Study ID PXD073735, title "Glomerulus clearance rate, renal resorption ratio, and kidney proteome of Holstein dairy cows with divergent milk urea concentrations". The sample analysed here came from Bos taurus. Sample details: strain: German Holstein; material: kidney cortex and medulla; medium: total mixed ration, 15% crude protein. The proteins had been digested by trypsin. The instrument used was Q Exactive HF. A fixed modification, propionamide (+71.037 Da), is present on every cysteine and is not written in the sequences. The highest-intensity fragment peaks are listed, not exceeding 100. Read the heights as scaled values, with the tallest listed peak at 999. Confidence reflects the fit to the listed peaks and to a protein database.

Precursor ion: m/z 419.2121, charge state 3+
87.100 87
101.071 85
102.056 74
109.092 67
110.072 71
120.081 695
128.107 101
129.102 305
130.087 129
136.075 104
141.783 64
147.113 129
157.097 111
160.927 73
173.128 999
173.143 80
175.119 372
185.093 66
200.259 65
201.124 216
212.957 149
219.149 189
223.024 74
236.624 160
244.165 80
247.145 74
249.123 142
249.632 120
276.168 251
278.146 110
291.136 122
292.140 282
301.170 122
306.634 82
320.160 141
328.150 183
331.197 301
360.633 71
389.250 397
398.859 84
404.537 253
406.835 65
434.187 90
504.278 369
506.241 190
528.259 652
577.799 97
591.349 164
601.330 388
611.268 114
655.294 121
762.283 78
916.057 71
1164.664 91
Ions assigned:
175.119	y1
276.168	y2
389.250	y3
601.330	y5
301.170	y5++
528.259	y9++
577.799	y10++
201.124	b2
504.278	b5
655.294	b6
173.128	a2
129.102	internal-GV-CO
157.097	internal-GV
219.149	internal-VF-CO
247.145	internal-VF
120.081	immonium F
Putative peptide: TVFGVEPDLTR, carrying a sodium ion in place of a proton (+21.982 Da) at an undetermined site
Probability: 90%
Protein's organism: Bos taurus